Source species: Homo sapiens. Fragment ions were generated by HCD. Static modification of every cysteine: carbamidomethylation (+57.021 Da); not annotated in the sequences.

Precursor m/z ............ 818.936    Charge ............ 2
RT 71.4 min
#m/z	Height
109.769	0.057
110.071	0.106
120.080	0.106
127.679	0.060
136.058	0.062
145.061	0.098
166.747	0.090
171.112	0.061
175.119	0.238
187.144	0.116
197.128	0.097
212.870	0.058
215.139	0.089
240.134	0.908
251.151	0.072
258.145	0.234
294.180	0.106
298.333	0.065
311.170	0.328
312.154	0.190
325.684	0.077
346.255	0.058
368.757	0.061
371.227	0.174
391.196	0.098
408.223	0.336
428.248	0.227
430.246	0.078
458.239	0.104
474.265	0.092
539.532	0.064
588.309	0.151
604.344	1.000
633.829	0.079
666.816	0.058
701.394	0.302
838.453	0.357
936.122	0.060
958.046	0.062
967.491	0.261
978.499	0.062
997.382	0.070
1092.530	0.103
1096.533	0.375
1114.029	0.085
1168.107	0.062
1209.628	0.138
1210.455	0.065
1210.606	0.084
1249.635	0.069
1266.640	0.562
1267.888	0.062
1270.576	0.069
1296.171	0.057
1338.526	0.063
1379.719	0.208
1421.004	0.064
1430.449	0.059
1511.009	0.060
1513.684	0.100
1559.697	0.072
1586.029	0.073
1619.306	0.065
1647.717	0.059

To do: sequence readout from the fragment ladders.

With a charge of 2+, the precursor at m/z 818.936 amounts to 1635.857 Da as a neutral molecule.

y series, reading in from the C-terminus, initial value water plus a proton (19.018):
y1 175.119: +156.101 = R
y(n) 474.265: +299.146 = a gap, perhaps L/I + W
y(n) 588.309: +114.044 = N
y(n) 701.394: +113.085 = L/I
y(n) 838.453: +137.059 = H
y(n) 967.491: +129.038 = E
y(n) 1096.533: +129.042 = E
y(n) 1209.628: +113.095 = L/I
y(n) 1266.640: +57.012 = G
y(n) 1379.719: +113.079 = L/I
Mass difference, last y ion to MH+: 257.15 = a gap, perhaps E + K, or R + T

In the b series, reading runs from the N-terminus and begins at a proton (1.007):
b(n) 145.061: +144.054 = a gap, perhaps G + S
b(n) 258.145: +113.084 = L/I
b(n) 371.227: +113.082 = L/I
b(n) 428.248: +57.021 = G

That gives {144.054}LLGLEEHLN{299.146}R; these steps do not settle the rest. L is written for L/I.

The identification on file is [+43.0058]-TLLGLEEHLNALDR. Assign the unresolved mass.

144.054: [+43.0058]-T, 144.053 by calculation
299.146: ALD, 299.148 by calculation
The whole peptide comes to 1635.858 Da, against 1635.857 measured.

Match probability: 0.99
Peak assignments:
110.071	imm. H
145.061	b(1)
171.112	LG internal
175.119	y(1)
240.134	b(2)-H2O
251.151	HL internal
258.145	b(2)
371.227	b(3)
428.248	b(4)
474.265	y(4)
588.309	y(5)
633.829	y(11)++
701.394	y(6)
838.453	y(7)
967.491	y(8)
1096.533	y(9)
1209.628	y(10)
1266.640	y(11)
1379.719	y(12)